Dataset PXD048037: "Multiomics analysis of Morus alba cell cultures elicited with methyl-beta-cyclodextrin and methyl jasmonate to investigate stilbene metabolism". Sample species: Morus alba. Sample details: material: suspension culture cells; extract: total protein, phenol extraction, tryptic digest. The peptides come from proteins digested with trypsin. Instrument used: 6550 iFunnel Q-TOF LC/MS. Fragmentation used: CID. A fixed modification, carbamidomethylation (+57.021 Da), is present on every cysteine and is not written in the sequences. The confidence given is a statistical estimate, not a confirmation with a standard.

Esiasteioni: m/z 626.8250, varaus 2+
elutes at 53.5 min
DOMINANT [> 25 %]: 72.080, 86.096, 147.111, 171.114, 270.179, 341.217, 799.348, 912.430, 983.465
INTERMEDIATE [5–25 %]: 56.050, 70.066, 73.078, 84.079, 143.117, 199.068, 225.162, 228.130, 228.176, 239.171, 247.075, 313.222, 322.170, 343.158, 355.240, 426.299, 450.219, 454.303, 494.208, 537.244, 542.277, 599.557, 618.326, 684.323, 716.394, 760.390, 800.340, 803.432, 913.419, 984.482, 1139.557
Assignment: IGVAIDFSESSK
Confidence: 99%
PTMs: none | Formula: C55H89N13O20 | Calculated monoisotopic mass: 1251.6347 Da | Explained intensity: 75% | Bonds covered: 9 of 11 | Protein match: UspA domain-containing protein (L484_023651, W9RS34)
Matched peaks:
ion	m/z
imm(V)	72.080
imm(L/I)	86.096
a2	143.117
y1	147.111
b2	171.114
b3	270.179
a4	313.222
b4	341.217
y4	450.219
b5	454.303
y5	537.244
y6	684.323
b7	716.394
y7	799.348
b8	803.432
y8	912.430
y9	983.465
y11	1139.557